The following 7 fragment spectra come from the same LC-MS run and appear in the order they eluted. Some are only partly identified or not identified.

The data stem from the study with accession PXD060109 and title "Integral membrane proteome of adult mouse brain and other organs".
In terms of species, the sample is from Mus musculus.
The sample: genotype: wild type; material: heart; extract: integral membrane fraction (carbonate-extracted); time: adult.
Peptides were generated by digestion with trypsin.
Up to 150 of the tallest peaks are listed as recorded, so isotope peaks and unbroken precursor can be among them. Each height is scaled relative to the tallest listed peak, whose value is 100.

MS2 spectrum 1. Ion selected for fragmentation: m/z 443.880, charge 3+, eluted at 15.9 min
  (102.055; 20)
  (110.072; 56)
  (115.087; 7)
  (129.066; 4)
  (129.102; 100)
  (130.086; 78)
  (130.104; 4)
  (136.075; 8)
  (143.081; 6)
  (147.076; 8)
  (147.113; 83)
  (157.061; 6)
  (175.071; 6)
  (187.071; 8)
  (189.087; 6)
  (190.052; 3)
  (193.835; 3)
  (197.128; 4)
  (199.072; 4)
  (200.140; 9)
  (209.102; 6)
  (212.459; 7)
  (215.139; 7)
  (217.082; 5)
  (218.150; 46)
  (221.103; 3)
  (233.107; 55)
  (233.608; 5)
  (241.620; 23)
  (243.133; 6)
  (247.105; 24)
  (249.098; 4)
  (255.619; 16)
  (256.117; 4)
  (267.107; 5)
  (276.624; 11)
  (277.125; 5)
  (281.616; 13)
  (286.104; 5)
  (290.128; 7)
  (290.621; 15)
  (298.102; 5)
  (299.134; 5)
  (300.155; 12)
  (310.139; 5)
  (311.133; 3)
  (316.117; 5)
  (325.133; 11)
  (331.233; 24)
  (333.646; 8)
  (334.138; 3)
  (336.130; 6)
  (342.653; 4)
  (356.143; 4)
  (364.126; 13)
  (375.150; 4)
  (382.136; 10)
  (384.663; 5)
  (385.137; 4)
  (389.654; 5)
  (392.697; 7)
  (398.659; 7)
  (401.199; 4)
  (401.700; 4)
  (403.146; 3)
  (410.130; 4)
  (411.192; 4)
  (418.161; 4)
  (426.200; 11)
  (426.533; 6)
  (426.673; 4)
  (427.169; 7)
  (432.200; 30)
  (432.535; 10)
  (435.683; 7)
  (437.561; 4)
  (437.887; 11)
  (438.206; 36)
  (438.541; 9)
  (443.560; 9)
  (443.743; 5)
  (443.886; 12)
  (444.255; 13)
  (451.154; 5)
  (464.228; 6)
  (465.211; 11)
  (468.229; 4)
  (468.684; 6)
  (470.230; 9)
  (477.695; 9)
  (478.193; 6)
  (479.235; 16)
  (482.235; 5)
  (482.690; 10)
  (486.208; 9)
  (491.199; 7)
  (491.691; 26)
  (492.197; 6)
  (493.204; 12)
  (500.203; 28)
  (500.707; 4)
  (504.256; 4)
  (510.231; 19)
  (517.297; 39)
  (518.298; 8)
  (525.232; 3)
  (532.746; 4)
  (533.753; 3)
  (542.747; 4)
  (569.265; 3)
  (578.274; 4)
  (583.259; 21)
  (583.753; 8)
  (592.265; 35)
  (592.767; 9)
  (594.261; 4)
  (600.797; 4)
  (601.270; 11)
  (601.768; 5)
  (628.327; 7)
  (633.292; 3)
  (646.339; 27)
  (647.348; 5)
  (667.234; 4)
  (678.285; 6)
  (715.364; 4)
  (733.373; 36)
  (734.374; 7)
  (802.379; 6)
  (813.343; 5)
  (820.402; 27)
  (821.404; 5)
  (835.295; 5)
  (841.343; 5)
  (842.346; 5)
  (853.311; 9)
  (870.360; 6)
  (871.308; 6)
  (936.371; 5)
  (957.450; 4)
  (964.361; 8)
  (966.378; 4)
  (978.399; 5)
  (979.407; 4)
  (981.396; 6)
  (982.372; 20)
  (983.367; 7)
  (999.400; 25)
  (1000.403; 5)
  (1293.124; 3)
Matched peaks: y1+ +K = 147.113, y2+ +A = 218.150, y3+ +L = 331.233, y5+ +GE = 517.297, y6+ +E = 646.339, y7+ +S = 733.373, y8+ +S = 820.402, y9++ +H = 479.235, y11++ +S(fo)E = 601.270, b4+ = 510.231, b4++ = 255.619, b5++ +S = 299.134, b6++ +S = 342.653, b7+ +E = 813.343, b8+ +G = 870.360, b8++ = 435.683, b9+ +E = 999.400, b9++ = 500.203, b11++ +LA = 592.265, y1-H2O+ = 129.102, y1-NH3+ = 130.086, y2-H2O+ = 200.140, y6-H2O+ = 628.327, y7-H2O+ = 715.364, y8-H2O++ = 401.700, y9-H2O++ = 470.230, b3-NH3+ = 356.143, b4-NH3+ = 493.204, b4-NH3++ = 247.105, b5-H2O++ = 290.128, b5-NH3++ = 290.621, b6-H2O++ = 333.646, b6-NH3++ = 334.138, b7-NH3++ = 398.659, b8-H2O++ = 426.673, b8-NH3++ = 427.169, b9-H2O+ = 981.396, b9-NH3+ = 982.372, b9-H2O++ = 491.199, b9-NH3++ = 491.691, b11-H2O++ = 583.259, b11-NH3++ = 583.753, a4+ = 482.235, prec-NH3+++ = 438.206, internal SS-CO = 147.076, internal SS-H2O = 157.061, internal SS = 175.071, internal EG = 187.071, internal SE-CO = 189.087, internal SE-H2O = 199.072, internal EL-CO = 215.139, internal SE = 217.082, internal EL = 243.133, internal EH-H2O = 249.098, internal EH = 267.107, internal GEL = 300.155, internal S(fo)EH-H2O = 364.126, internal S(fo)EH = 382.136, internal SEGE = 403.146, Imm-E = 102.055, Imm-H = 110.072, y1-H2O+ M+1 = 130.104, prec-NH3+++ M+1 = 438.541, b9-NH3++ M+1 = 492.197, b9++ M+1 = 500.707, y5+ M+1 = 518.298, b11++ M+1 = 592.767, y11++ M+1 = 601.768, y6+ M+1 = 647.348, y7+ M+1 = 734.374, y8+ M+1 = 821.404, b9+ M+1 = 1000.403
Candidate: KS(fo)EHSSEGELAK (likely, 75%) / (fo)-KSEHSSEGELAK (long shot, 10%)
These differ only in where the modification sits.
Protein's organism: Mus musculus

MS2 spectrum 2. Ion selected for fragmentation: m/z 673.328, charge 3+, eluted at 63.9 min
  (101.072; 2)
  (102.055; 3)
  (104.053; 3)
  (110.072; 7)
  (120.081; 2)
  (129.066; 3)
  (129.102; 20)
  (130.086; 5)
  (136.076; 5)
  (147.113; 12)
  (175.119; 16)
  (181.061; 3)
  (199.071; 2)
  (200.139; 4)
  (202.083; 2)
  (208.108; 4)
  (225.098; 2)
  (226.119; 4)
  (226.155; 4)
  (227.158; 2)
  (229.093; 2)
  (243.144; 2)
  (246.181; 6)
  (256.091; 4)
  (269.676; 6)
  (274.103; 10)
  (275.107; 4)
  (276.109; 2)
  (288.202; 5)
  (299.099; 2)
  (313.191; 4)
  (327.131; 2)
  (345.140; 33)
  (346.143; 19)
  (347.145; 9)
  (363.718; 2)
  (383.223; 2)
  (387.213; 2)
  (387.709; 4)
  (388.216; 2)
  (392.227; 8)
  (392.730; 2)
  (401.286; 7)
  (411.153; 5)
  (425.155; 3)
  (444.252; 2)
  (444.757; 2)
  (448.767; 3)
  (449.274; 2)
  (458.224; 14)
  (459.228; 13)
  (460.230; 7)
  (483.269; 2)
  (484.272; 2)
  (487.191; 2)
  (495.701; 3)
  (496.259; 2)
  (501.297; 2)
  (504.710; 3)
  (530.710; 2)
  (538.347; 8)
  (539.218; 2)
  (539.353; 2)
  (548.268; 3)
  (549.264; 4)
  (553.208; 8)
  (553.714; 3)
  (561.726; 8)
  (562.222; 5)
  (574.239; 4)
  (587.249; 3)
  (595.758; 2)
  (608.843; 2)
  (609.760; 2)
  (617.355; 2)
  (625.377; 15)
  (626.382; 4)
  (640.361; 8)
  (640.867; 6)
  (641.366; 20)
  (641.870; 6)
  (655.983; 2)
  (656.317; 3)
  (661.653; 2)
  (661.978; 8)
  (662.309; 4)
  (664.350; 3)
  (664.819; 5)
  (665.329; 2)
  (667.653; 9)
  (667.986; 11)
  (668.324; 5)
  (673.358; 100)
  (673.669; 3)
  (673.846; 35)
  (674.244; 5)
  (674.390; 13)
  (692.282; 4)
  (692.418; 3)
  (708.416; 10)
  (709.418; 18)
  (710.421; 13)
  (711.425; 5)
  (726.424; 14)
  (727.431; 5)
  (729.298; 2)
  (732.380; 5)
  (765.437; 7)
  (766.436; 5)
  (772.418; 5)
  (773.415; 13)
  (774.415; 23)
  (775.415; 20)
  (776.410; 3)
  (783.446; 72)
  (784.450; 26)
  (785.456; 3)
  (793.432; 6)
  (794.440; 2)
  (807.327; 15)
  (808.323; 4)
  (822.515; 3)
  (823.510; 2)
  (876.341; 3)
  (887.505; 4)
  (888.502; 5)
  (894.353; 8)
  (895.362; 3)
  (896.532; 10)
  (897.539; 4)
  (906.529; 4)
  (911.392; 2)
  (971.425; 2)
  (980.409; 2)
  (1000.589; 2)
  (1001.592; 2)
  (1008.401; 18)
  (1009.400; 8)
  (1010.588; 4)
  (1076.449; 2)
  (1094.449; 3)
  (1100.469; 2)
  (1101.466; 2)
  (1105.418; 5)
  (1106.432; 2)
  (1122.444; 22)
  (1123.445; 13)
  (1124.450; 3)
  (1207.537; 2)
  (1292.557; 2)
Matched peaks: y1+ +R = 175.119, y2+ +L = 288.202, y3+ +L = 401.286, y4+ +H = 538.347, y4++ = 269.676, y5+ +S = 625.377, y5++ = 313.191, y6+ +T = 726.424, y6++ = 363.718, y7+ +G = 783.446, y7++ = 392.227, y8+ +L = 896.532, y8++ = 448.767, b7+ = 807.327, b8+ +S = 894.353, b9+ +N = 1008.401, b9++ = 504.710, b10+ +N = 1122.444, b10++ = 561.726, b12+ +LG = 1292.557, y6-H2O+ = 708.416, y7-H2O+ = 765.437, y7-H2O++ = 383.223, b8-H2O+ = 876.341, b9-H2O++ = 495.701, b10-NH3+ = 1105.418, b10-NH3++ = 553.208, b11-NH3++ = 609.760, a2+ = 129.066, a9+ = 980.409, a10+ = 1094.449, prec-NH3+++ = 667.653, internal SN = 202.083, internal SH = 225.098, internal NN = 229.093, Imm-E = 102.055, Imm-H = 110.072, Imm-Y = 136.076, y7++ M+1 = 392.730, y4+ M+1 = 539.353, b10-NH3++ M+1 = 553.714, b10++ M+1 = 562.222, y5+ M+1 = 626.382, prec-NH3+++ M+1 = 667.986, prec-NH3+++ M+2 = 668.324, y6+ M+1 = 727.431, y7-H2O+ M+1 = 766.436, y7+ M+1 = 784.450, y7+ M+2 = 785.456, b7+ M+1 = 808.323, b8+ M+1 = 895.362, y8+ M+1 = 897.539, b9+ M+1 = 1009.400, b10+ M+1 = 1123.445, b10+ M+2 = 1124.450
Candidate: (fo)-AGSRYEDSNNLGTSHLLR (toss-up, 50%) / AGS(fo)RYEDSNNLGTSHLLR (long shot, 35%)
These differ only in where the modification sits.
Protein's organism: Mus musculus

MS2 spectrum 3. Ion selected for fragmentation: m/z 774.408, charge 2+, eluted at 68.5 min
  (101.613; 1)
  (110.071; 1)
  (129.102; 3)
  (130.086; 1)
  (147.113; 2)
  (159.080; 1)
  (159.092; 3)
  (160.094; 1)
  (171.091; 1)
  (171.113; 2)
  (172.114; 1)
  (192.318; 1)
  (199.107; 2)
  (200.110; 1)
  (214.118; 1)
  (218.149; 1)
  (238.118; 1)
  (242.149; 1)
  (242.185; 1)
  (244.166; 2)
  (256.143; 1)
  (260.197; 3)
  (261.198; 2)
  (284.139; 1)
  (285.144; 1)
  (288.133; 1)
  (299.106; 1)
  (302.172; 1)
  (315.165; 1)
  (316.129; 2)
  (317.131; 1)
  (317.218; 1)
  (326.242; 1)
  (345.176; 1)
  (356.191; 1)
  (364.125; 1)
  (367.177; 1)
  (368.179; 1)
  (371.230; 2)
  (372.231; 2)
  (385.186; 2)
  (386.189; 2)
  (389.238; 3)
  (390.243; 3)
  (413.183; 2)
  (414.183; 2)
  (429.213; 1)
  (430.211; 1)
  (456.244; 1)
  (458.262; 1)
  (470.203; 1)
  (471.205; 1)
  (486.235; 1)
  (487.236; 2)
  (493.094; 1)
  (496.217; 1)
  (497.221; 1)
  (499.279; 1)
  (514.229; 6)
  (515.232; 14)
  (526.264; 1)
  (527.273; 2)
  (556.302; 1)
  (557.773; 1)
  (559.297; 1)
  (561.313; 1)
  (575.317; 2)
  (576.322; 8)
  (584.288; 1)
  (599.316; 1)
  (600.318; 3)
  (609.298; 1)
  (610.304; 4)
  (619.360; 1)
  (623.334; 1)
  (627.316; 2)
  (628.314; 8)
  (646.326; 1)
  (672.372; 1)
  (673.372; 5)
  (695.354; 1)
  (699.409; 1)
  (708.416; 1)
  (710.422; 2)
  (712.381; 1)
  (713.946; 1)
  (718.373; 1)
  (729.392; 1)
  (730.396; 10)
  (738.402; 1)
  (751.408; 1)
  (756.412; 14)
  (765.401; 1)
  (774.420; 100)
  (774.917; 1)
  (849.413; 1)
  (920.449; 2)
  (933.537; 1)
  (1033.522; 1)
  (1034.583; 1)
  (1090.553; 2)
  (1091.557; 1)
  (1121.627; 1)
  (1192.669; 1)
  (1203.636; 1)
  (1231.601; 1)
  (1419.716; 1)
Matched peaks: y1+ +K = 147.113, y2+ +A = 218.149, y3+ +V = 317.218, y8+ = 718.373, y9+ +M = 849.413, y10+ +A = 920.449, y11+ +I = 1033.522, y12+ +G = 1090.553, y13+ +I = 1203.636, y15+ +SE = 1419.716, b3+ +KSE = 345.176, b4+ +I = 458.262, b7+ +GIA = 699.409, b13+ = 1231.601, y1-H2O+ = 129.102, y1-NH3+ = 130.086, y4-NH3+ = 371.230, y6-H2O+ = 556.302, b2-NH3+ = 199.107, prec-H2O++ = 765.401, b2-NH3+ M+1 = 200.110, y12+ M+1 = 1091.557
Candidate: KSEIGIAMGSGT(fo)AVAK (long shot, 25%) / KSEIGIAMGS(fo)GTAVAK (long shot, 15%)
These differ only in where the modification sits.

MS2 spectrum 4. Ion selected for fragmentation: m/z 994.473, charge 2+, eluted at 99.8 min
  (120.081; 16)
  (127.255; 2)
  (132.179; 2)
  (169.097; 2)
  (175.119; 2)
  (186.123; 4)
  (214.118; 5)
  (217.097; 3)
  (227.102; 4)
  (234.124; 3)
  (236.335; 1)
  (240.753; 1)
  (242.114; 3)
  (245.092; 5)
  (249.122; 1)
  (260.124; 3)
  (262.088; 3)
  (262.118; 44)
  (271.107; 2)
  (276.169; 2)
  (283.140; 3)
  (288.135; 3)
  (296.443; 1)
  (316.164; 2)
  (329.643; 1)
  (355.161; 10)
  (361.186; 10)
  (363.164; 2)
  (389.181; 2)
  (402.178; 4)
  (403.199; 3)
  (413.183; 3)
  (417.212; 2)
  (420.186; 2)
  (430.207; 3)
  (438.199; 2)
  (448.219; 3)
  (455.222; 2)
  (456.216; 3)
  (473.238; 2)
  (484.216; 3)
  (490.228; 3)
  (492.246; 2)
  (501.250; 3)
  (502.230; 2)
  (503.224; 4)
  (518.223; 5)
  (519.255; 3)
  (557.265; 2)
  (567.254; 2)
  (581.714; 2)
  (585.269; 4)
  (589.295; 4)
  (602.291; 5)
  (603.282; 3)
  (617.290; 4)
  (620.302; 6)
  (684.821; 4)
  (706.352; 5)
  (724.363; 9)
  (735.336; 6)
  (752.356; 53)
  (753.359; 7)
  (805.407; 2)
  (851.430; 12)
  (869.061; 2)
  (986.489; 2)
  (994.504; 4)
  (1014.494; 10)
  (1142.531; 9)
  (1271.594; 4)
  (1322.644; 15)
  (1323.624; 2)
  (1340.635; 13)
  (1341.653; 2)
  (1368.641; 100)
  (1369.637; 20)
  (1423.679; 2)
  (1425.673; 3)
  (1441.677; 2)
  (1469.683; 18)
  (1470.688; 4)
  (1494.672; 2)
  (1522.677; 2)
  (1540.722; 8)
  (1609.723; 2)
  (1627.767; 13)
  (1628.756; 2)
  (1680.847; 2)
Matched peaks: y1+ +R = 175.119, y2+ +T = 276.169, y4+ +S(fo)T = 492.246, y6+ +PY = 752.356, y7+ +V = 851.430, y8+ +Y = 1014.494, y9+ +Q = 1142.531, y10+ +E = 1271.594, y11+ +P = 1368.641, y11++ = 684.821, y12+ +T = 1469.683, y12++ = 735.336, y13+ +A = 1540.722, y14+ +S = 1627.767, b2+ +FN = 262.118, b3+ +V = 361.186, b4+ +S = 448.219, b5+ +A = 519.255, b6+ +T = 620.302, y14-H2O+ = 1609.723, b2-NH3+ = 245.092, b4-H2O+ = 430.207, b5-H2O+ = 501.250, b5-NH3+ = 502.230, b6-H2O+ = 602.291, b6-NH3+ = 603.282, a2+ = 234.124, internal NV-CO = 186.123, internal NV = 214.118, internal PE = 227.102, internal SAT-H2O = 242.114, internal SAT = 260.124, internal PEQ = 355.161, internal PEQY = 518.223, internal PEQYV = 617.290, Imm-F = 120.081, y6+ M+1 = 753.359, y11+ M+1 = 1369.637, y12+ M+1 = 1470.688
Candidate: FNVSATPEQYVPYS(fo)TTR (toss-up, 55%) / FNVSATPEQYVPYST(fo)TR (long shot, 30%)
These differ only in where the modification sits.
Protein's organism: Mus musculus

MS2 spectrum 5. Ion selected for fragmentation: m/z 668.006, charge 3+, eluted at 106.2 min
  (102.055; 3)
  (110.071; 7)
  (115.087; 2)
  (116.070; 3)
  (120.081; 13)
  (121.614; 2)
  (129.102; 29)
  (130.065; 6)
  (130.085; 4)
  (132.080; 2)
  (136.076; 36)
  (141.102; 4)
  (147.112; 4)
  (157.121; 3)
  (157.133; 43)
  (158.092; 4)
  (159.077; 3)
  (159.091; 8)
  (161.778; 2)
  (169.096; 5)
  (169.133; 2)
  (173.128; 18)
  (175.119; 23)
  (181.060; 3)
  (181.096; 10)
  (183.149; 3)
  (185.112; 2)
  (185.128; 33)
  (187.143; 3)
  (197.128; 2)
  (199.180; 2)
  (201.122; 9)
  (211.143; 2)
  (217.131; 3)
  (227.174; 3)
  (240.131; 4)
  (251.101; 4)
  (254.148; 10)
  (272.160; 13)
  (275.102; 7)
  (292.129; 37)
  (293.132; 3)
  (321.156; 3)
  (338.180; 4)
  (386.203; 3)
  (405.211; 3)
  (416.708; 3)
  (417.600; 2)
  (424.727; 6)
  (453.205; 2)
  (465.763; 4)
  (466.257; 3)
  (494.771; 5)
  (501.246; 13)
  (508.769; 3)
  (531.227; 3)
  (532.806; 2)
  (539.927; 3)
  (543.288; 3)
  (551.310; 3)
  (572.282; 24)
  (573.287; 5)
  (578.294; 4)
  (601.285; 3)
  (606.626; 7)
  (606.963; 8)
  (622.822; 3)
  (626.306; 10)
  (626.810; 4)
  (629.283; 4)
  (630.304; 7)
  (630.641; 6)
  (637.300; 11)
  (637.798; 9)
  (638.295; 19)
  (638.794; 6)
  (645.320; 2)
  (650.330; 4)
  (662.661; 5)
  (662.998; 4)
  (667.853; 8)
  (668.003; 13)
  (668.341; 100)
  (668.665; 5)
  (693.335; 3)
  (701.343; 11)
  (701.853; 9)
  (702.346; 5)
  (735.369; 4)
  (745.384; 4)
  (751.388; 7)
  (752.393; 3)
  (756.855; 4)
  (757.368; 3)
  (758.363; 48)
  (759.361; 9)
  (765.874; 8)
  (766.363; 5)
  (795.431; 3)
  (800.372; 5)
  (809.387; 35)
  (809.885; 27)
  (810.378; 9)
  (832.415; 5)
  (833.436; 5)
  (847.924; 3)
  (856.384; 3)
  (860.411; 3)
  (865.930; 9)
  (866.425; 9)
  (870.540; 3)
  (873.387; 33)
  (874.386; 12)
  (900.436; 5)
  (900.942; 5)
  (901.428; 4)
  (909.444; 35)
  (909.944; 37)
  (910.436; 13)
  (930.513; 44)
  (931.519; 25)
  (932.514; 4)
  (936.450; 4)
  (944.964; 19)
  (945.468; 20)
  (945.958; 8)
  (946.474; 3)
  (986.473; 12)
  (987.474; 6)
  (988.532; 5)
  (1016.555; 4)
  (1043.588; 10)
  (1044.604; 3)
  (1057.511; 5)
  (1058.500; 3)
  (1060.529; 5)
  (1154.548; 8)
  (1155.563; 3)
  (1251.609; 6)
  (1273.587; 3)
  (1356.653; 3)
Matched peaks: y1+ +R = 175.119, y2+ +Y = 338.180, y3+ +Y = 501.246, y4+ +A = 572.282, y5+ +W = 758.363, y6+ +D = 873.387, y7+ +I = 986.473, y8+ +A = 1057.511, y9+ +P = 1154.548, y10+ +P = 1251.609, y10++ = 626.306, y12++ +E(na)K = 765.874, y13++ +S = 809.387, y14++ +L = 865.930, y15++ +S = 909.444, y16++ +A = 944.964, b2+ +LA = 185.128, b3+ +S = 272.160, b7+ = 751.388, b8++ +P = 424.727, b10++ +PA = 508.769, b12++ +ID = 622.822, y1-NH3+ = 158.092, y2-NH3+ = 321.156, y12-H2O++ = 756.855, y13-H2O++ = 800.372, y15-H2O++ = 900.436, y16-NH3++ = 936.450, b3-H2O+ = 254.148, a2+ = 157.133, prec+++ = 668.003, internal PA-CO = 141.102, internal AS = 159.077, internal PA = 169.096, internal SL-CO = 173.128, internal SL = 201.122, Imm-Y = 136.076, Imm-W = 159.091, y4+ M+1 = 573.287, y10++ M+1 = 626.810, b7+ M+1 = 752.393, y5+ M+1 = 759.361, y13++ M+1 = 809.885, y14++ M+1 = 866.425, y6+ M+1 = 874.386, y15-H2O++ M+1 = 900.942, y15++ M+1 = 909.944, y16++ M+1 = 945.468, y7+ M+1 = 987.474
Candidate: LASLSEKPPAIDWAYYR, carrying a sodium ion in place of a proton (+21.982 Da) at an undetermined site (very likely, 90%)
Protein's organism: Mus musculus

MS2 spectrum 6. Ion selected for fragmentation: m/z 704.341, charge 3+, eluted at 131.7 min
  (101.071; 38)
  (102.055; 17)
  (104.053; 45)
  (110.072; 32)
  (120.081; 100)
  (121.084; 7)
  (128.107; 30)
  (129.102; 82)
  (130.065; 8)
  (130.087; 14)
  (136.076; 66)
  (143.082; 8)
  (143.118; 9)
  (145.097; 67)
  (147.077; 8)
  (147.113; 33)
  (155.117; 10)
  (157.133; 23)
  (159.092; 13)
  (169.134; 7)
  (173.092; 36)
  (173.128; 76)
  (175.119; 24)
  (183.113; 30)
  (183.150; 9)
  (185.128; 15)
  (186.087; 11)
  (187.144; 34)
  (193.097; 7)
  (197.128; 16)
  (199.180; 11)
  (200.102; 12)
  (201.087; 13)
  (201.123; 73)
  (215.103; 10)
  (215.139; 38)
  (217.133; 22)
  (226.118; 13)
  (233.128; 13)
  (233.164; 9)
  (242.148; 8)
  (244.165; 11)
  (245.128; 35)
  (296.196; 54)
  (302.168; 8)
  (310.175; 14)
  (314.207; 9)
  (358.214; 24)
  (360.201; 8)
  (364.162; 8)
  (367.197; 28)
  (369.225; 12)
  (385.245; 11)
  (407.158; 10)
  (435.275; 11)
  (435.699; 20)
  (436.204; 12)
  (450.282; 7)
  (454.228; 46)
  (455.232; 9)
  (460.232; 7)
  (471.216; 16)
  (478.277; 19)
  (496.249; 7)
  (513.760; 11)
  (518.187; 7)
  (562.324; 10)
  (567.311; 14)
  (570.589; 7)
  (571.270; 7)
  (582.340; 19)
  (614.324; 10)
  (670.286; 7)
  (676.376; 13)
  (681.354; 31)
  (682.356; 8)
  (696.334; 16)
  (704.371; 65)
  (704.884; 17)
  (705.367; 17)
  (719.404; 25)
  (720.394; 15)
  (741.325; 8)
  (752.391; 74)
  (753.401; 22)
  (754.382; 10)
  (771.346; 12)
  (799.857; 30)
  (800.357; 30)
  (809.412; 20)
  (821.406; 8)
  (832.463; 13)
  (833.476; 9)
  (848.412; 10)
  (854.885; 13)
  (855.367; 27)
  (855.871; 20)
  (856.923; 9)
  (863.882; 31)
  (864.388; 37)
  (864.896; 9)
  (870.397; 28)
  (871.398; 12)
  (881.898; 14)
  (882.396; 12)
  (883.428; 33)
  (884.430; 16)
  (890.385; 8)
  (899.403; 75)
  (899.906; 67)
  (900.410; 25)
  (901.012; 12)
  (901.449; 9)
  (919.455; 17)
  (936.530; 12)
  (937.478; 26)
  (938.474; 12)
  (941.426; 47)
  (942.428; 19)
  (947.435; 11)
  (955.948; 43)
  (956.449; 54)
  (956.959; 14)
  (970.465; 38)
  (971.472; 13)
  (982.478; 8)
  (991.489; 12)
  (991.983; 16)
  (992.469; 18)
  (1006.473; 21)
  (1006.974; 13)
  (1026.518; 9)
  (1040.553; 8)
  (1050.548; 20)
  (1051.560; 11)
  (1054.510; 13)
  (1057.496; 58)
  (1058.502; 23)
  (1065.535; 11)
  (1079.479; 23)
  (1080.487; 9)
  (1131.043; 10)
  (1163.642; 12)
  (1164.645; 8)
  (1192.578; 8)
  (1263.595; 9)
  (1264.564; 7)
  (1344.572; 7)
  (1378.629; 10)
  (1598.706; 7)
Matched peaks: none made
Candidate: no peptide assigned

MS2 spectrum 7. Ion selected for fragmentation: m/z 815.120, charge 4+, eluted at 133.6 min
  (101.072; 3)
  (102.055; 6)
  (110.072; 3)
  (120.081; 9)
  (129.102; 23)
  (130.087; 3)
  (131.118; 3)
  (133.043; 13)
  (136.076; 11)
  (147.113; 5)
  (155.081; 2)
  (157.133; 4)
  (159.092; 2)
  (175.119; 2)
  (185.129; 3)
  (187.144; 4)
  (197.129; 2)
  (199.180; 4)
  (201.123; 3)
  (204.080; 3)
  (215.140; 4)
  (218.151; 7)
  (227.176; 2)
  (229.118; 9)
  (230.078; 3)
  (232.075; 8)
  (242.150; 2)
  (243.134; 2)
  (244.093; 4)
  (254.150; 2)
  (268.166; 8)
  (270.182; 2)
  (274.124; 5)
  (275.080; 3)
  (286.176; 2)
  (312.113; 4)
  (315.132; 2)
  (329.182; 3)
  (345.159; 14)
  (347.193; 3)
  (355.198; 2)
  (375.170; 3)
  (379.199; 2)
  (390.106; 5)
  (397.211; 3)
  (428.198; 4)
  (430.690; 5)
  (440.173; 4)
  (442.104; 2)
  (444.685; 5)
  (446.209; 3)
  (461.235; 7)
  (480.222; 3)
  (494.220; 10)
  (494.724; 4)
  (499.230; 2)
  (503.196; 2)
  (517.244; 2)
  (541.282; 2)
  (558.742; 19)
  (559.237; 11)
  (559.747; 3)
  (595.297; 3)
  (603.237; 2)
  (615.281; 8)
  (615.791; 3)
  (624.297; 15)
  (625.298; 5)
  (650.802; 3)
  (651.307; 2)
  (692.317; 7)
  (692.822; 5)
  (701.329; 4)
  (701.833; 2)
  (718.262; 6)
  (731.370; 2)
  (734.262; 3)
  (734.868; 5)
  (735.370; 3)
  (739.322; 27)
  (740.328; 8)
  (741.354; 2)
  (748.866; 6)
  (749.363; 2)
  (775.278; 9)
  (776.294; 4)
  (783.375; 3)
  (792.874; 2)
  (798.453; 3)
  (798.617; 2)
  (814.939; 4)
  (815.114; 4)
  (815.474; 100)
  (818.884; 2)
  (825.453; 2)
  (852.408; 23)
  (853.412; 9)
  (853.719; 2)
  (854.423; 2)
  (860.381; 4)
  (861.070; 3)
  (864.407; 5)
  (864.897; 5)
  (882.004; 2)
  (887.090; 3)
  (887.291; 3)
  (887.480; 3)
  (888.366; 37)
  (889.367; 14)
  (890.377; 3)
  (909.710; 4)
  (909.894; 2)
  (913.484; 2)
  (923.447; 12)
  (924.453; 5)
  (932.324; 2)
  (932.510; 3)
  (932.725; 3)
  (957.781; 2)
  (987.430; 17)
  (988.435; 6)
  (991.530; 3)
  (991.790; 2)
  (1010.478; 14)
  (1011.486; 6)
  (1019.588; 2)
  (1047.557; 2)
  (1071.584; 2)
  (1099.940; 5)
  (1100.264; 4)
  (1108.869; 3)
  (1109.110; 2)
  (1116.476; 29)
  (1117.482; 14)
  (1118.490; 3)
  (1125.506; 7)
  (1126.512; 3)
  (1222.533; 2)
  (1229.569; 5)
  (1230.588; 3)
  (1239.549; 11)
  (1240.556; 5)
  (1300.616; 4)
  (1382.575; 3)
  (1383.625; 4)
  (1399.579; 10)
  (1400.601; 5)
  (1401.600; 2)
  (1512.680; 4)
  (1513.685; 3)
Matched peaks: y1+ +K = 147.113, y2+ +A = 218.151, y3+ +E = 347.193, y4+ +N = 461.235, y5+ +Y = 624.297, y6+ +D = 739.322, y7+ +L = 852.408, y8+ +A = 923.447, y9+ +S = 1010.478, y10+ +D = 1125.506, y11+ +N = 1239.549, y12+ +C(cam) = 1399.579, y13+ +L = 1512.680, b2+ +C(pam)H = 312.113, b3+ +Q = 440.173, b4+ +Y = 603.237, b5+ +D = 718.262, b6+ +G = 775.278, b7+ +L = 888.366, b7++ = 444.685, b8+ +V = 987.430, b8++ = 494.220, b9+ +E = 1116.476, b9++ = 558.742, b10+ +L = 1229.569, b10++ = 615.281, b11++ +A = 650.802, b12++ +T = 701.329, y1-H2O+ = 129.102, y1-NH3+ = 130.087, y2-NH3+ = 201.123, y3-H2O+ = 329.182, y11-NH3+ = 1222.533, b12-H2O+ = 1383.625, b12-H2O++ = 692.317, b13-H2O++ = 748.866, b15-H2O++ = 864.407, b15-NH3++ = 864.897, prec++++ = 815.114, internal LA-CO = 157.133, internal LA = 185.129, internal TI-CO = 187.144, internal TI-H2O = 197.129, internal C(cam)A-CO = 204.080, internal TI = 215.140, internal VE = 229.118, internal ND = 230.078, internal C(cam)A = 232.075, internal EL = 243.134, internal NE = 244.093, internal LAT-H2O = 268.166, internal GLV = 270.182, internal IC(cam) = 274.124, internal C(cam)N = 275.080, internal LAT = 286.176, internal NEA = 315.132, internal IC(cam)A = 345.159, internal TIC(cam) = 375.170, internal C(cam)ND = 390.106, internal ATIC(cam) = 446.209, Imm-Q = 101.072, Imm-E = 102.055, Imm-H = 110.072, Imm-C(cam) = 133.043, Imm-Y = 136.076, b8++ M+1 = 494.724, y5+ M+1 = 625.298, b11++ M+1 = 651.307, b12-H2O++ M+1 = 692.822, b12++ M+1 = 701.833, y6+ M+1 = 740.328, b13-H2O++ M+1 = 749.363, y7+ M+1 = 853.412, b7+ M+1 = 889.367, b7+ M+2 = 890.377, y8+ M+1 = 924.453, b8+ M+1 = 988.435, y9+ M+1 = 1011.486, b9+ M+1 = 1117.482, b9+ M+2 = 1118.490, y10+ M+1 = 1126.512, y11+ M+1 = 1240.556, y13+ M+1 = 1513.685
Candidate: C(pam)HQYDGLVELATIC(cam)ALC(cam)NDSALDYNEAK (likely, 75%)